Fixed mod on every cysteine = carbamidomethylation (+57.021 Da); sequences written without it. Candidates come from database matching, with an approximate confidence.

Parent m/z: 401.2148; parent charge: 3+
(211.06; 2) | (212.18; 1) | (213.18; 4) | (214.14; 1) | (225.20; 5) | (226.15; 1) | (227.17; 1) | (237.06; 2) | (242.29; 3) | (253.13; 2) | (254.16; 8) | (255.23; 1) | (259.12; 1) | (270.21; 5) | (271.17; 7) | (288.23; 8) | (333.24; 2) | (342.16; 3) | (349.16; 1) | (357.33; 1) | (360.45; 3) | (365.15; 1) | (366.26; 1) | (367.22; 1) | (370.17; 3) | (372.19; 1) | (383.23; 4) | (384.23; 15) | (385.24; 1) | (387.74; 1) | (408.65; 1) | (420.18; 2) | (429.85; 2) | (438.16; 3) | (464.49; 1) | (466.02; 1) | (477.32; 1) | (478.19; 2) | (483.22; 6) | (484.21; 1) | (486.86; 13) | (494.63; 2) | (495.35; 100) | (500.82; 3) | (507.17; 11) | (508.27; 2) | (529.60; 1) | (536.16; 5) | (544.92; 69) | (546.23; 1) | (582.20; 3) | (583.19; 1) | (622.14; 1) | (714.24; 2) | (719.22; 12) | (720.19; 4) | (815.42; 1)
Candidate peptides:
1) LVNRPDSSGTR (confidence 99%)
Error: +1.2 ppm | Bonds covered: 6 of 10 | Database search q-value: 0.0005 | Organism: Bacillus subtilis | Peptide ends: one end was not made by the enzyme | Residues the ladder does not order: P5-D6, S8-R11
Interpreted peaks: b2 213.18, b4²⁺ 242.29, y5²⁺ 254.16, y4 420.18, y8²⁺ 438.16, b4 483.22, b4 13C 484.21, y9²⁺ 495.35, y5 507.17, y5 13C 508.27, y10²⁺ 544.92, y7 719.22, y7 13C 720.19

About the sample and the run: The sample analysed here came from Bacillus subtilis subsp. subtilis NCIB 3610 = ATCC 6051 = DSM 10. Experimental condition: strain: NCIB 3610; material: pellicle biofilm cells; time: 32 h. Digested with trypsin. Fragmentation technique: HCD. Low-resolution MS/MS; allow 0.5 m/z on fragment masses.